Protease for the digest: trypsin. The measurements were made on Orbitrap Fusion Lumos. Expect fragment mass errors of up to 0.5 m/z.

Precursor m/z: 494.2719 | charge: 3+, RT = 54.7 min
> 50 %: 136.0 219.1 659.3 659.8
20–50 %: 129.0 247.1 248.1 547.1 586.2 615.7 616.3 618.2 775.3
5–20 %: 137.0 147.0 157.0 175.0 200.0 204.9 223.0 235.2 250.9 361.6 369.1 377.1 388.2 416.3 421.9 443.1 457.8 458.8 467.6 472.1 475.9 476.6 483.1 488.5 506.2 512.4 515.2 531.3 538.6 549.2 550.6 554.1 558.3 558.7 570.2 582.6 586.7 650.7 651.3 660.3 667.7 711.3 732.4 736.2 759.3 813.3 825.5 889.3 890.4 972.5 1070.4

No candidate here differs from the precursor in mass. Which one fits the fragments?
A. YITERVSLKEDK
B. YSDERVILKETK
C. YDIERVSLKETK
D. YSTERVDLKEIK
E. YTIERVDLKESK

Option B.

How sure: high
Peak annotations: [(129.0, "y1-H2O"), (136.0, "Imm-Y"), (147.0, "y1"), (223.0, "a2"), (250.9, "b2"), (377.1, "y3"), (549.2, "y9-H2O 2+"), (558.3, "y9 2+"), (615.7, "y10 2+"), (618.2, "y5"), (651.3, "b5"), (659.3, "y11 2+"), (667.7, "b11 2+")]